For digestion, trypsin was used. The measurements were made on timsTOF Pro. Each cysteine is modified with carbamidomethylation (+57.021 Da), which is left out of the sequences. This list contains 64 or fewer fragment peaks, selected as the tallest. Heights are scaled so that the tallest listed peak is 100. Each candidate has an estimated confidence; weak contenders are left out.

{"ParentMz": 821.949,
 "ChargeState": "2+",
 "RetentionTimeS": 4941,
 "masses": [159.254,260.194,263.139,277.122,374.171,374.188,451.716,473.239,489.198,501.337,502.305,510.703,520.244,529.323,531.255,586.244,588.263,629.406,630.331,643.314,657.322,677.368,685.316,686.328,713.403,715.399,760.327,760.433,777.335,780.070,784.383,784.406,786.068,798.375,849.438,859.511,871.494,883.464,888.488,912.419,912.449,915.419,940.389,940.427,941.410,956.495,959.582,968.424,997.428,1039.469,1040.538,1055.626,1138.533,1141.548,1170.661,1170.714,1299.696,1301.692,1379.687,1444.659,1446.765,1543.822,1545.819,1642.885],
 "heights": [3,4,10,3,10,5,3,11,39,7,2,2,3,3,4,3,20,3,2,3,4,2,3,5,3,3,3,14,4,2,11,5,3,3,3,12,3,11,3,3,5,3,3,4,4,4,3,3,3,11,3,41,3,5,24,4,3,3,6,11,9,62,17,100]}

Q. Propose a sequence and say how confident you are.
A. VPFEDPVVMQQLIK
P(correct): 0.99
Alternative assignments: none close

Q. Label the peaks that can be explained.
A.
ion	m/z
y2	260.194
internal-PFE	374.171
b4	473.239
internal-PFED	489.198
y4	501.337
b5	588.263
y5	629.406
a6	657.322
b6	685.316
y6	760.433
b7	784.383
y7	859.511
b8	883.464
y9	1055.626
y10	1170.661
y11	1299.696
y12	1446.765
y13	1543.822
parent	1642.885

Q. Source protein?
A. Zona pellucida protein AX 4 (LOC116049018, A0A8C9YLR4, Sander lucioperca), residues 441 to 454.

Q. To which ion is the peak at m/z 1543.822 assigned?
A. m/z 1543.822 is due to y13, that is, the last 13 residues (PFEDPVVMQQLIK), charge 1+.